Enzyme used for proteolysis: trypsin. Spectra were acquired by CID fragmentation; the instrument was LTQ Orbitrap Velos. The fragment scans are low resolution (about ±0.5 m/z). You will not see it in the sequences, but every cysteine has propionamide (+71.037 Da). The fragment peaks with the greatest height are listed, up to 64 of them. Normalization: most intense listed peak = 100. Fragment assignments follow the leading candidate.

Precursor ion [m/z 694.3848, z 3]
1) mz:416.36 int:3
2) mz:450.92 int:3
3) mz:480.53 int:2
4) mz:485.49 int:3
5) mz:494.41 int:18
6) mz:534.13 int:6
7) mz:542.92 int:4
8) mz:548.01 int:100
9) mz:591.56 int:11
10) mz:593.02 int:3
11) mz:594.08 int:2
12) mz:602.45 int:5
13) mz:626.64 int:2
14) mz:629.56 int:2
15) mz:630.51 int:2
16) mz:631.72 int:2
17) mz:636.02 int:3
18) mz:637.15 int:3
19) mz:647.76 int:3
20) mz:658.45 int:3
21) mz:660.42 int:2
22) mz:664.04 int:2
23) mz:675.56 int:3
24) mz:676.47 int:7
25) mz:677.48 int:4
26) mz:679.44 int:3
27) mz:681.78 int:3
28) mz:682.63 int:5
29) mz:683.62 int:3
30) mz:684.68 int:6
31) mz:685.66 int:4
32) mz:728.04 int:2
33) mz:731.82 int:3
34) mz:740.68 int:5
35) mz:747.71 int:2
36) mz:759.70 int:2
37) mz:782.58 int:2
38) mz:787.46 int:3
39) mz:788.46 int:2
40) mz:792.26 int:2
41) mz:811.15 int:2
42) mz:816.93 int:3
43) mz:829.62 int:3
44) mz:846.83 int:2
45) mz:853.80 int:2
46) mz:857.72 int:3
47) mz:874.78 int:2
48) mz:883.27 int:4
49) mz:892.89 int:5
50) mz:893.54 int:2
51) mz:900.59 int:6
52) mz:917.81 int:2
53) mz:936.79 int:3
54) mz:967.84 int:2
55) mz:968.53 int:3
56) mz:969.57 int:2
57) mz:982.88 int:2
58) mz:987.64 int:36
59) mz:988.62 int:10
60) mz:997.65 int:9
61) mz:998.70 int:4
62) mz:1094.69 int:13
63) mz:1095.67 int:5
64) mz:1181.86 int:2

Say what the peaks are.
m/z 416.36: y4+
m/z 602.45: y6+ +AD
m/z 829.62: y8+ +NL
m/z 997.65: y10+ +PA
m/z 1094.69: y11+ +P
m/z 548.01: y11++
m/z 658.45: b6+
m/z 787.46: b7+ +E
m/z 987.64: b9+ +LS
m/z 494.41: b9++
m/z 542.92: b10++ +P
m/z 591.56: y12++ or b11++
m/z 988.62: b9+ iso1
m/z 998.70: y10+ iso1
m/z 1095.67: y11+ iso1

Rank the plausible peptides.
GFRPSLELSPPANLADVGIK 0.99

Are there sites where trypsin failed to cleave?
No missed cleavages.